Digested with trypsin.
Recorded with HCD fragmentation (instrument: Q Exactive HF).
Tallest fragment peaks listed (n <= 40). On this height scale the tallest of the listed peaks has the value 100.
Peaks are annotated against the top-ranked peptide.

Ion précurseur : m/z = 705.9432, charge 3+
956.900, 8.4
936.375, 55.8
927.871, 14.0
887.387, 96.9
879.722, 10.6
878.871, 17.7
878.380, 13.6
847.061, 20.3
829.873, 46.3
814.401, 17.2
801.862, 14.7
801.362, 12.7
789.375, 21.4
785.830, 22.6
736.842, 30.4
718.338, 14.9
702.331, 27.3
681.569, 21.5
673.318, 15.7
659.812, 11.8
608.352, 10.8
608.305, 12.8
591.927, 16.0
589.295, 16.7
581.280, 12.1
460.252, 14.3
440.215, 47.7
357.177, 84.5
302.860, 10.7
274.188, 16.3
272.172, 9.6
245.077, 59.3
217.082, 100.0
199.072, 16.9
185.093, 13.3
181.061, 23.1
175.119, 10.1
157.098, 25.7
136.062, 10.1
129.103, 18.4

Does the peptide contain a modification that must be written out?
Yes, this peptide carries phosphorylation on S6.

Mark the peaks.
m/z 175.119: y1
m/z 217.082: a2
m/z 245.077: b2
m/z 274.188: y2
m/z 460.252: y4
m/z 581.280: y10++
m/z 589.295: y5
m/z 702.331: y13++
m/z 718.338: y6
m/z 736.842: y14-H3PO4++
m/z 785.830: y14++
m/z 789.375: y7
m/z 801.362: y15-H3PO4++
m/z 801.862: y15-H3PO4++ isotope
m/z 829.873: y16-H3PO4++
m/z 887.387: y17-H3PO4++
m/z 927.871: y17-NH3++
m/z 936.375: y17++

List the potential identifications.
DEDGES(+79.97)GGQRSEAEEGEVR - 98%

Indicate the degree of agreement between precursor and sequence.
Computed m/z 705.9415, giving +2.5 ppm error.

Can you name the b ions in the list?
b2.

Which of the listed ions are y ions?
y1, y2, y4, y5, y6, y7, y10, y13, y14 and y17.

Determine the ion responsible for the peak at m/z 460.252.
The ion observed at m/z 460.252 is y4. It represents the last 4 residues (GEVR), charge 1+.